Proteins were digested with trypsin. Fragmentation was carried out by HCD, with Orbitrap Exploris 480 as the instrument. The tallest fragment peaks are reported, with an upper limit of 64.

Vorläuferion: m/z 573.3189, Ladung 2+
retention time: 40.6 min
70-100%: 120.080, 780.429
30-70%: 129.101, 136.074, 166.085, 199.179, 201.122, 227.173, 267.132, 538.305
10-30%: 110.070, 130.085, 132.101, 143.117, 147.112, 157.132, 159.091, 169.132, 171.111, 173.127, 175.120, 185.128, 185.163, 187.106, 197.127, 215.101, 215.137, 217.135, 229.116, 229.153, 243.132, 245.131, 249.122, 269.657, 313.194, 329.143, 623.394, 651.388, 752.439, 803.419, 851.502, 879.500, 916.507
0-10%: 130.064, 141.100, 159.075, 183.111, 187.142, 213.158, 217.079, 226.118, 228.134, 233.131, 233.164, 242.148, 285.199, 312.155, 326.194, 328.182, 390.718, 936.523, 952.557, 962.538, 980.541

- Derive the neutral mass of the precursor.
  The calculation (m/z − 1.00728) × 2 returns 1144.623 Da.

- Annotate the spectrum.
  120.080 [imm. F] | 166.085 [y1] | 249.122 [y2-H2O] | 267.132 [y2] | 269.657 [b5^2+] | 285.199 [a3] | 313.194 [b3] | 326.194 [b6^2+] | 390.718 [b7^2+] | 538.305 [b5] | 623.394 [a6] | 651.388 [b6] | 752.439 [a7] | 780.429 [b7] | 851.502 [a8] | 879.500 [b8] | 962.538 [b9-H2O] | 980.541 [b9]

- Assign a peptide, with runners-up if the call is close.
  RGVPQIEVTF
How sure: 0.99